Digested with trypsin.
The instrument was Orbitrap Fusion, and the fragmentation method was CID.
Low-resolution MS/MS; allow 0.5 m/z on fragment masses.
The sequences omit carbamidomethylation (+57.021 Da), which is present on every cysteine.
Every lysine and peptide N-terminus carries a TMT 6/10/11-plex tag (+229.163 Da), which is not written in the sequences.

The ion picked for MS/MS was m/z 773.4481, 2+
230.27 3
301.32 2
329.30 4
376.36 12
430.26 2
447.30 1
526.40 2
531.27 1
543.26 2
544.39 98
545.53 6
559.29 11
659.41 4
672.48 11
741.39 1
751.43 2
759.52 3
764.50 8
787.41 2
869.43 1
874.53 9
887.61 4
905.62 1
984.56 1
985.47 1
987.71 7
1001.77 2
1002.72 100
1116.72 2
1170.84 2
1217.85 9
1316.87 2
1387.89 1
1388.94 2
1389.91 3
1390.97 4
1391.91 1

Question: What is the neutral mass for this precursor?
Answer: Neutral mass: 1544.882 Da; formula: (m/z − 1.00728) × 2.

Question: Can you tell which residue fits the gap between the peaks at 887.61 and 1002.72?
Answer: The residue matching the gap of 115.11 is aspartate (D), residue mass 115.03.

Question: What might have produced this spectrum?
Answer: VTEISQDPAK [almost certain, 99%]

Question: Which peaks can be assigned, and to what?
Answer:
* 376.36 = y1+
* 544.39 = y3+
* 659.41 = y4+
* 874.53 = y6+
* 987.71 = y7+
* 1116.72 = y8+
* 1217.85 = y9+
* 329.30 = b1+
* 559.29 = b3+
* 672.48 = b4+
* 759.52 = b5+
* 887.61 = b6+
* 1002.72 = b7+
* 1170.84 = b9+
* 526.40 = y3-H2O+
* 984.56 = b7-H2O+
* 301.32 = a1+
* 764.50 = prec-H2O++
* 545.53 = y3+ 13C
* 985.47 = b7-H2O+ 13C

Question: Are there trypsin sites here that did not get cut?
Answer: It has none.

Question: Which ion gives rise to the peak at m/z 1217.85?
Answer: The signal at m/z 1217.85 is annotated y9+: the last 9 residues (TEISQDPAK), charge 1+.

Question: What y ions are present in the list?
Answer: y1, y3, y4, y6, y7, y8 and y9.

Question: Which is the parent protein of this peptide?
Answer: Hsp70-Hsp90 organizing protein 2 (PAPYR_10873, A0ABQ8U510), residues 334 to 343.